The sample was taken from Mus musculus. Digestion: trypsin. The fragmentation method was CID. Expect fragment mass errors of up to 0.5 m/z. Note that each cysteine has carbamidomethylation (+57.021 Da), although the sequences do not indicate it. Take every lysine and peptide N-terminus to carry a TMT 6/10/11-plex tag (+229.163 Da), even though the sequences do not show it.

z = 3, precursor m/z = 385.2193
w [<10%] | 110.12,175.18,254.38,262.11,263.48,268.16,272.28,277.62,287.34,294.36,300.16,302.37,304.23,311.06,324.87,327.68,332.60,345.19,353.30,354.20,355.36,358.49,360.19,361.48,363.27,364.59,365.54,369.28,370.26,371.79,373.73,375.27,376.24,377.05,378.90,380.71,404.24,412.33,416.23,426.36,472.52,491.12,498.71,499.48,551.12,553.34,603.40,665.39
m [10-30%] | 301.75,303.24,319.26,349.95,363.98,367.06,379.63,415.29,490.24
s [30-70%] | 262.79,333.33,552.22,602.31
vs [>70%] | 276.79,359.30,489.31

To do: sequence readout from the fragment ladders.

A precursor at m/z 385.2193 with charge 3+ means a neutral mass of 1152.636 Da.

In the y series, reading runs from the C-terminus and begins at water plus a proton (19.018):
y1 175.18: +156.16 = R
y2 303.24: +128.06 = Q
y3 489.31: +186.07 = W
y4 602.31: +113.00 = L/I
Delta mass, final y ion to intact peptide (MH+): 551.33 = a stretch of undetermined residues

b-ion series, N-terminus onward, starting at 1.007 (a proton):
b2 415.29: +414.28 = possibly A + N, or G + Q, after taking off the terminal +229.16 (order not shown)
b3 552.22: +136.93 = H
b4 665.39: +113.17 = L/I
Remaining mass between the last b ion and MH+ - H2O: 470.24 = possibly K(+229.16) + L/I (order not shown)

Reading, N- to C-terminus: [414.28 Da]HLWQR (unresolved stretches are given as masses). L = Leu or Ile.

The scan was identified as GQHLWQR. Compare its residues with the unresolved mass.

414.28 Da is (tmt)-GQ, whose residues add up to 414.243.
Its calculated mass is 1152.636 Da, and the precursor gives 1152.636.

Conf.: 99%
Matched peaks:
mz,ion
110.12,Imm-H
175.18,y1
276.79,b3++
301.75,y4++
303.24,y2
333.33,b4++
370.26,y5++
379.63,prec-H2O+++
415.29,b2
416.23,b2 isotope
426.36,b5++
489.31,y3
552.22,b3
553.34,b3 isotope
602.31,y4
603.40,y4 isotope
665.39,b4